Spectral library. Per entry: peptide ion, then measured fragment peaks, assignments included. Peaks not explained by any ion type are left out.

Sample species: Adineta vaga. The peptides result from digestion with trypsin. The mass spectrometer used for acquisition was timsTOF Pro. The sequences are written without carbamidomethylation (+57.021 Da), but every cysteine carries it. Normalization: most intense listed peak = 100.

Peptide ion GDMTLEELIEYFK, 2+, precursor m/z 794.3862
304.0979	4	b3
377.1512	5	a4
387.1336	14	b4-H2O
405.1432	20	b4
457.2473	16	y3
485.2625	7	internal LEEL
500.2171	17	b5-H2O
518.2318	10	b5
568.2739	8	y4-H2O
586.2891	38	y4
629.2646	7	b6-H2O
699.3733	31	y5
758.3039	10	b7-H2O
812.4564	23	y6
871.3900	6	b8-H2O
889.3938	13	b8
941.4987	59	y7
984.4817	5	b9-H2O
1052.5309	7	y8-H2O
1070.5388	100	y8
1131.5225	4	b10
1183.6279	54	y9
1284.6715	26	y10
Confidence in the match: 99%

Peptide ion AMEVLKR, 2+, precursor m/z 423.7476
261.0900	3	internal ME
313.7066	2	y5-H2O^2+
332.1279	4	b3
360.1621	3	internal MEV
399.2737	2	y3-NH3
416.2998	18	y3
515.3673	44	y4
626.3984	15	y5-H2O
627.3839	7	y5-NH3
644.4097	100	y5
775.4493	27	y6
Confidence in the match: 95%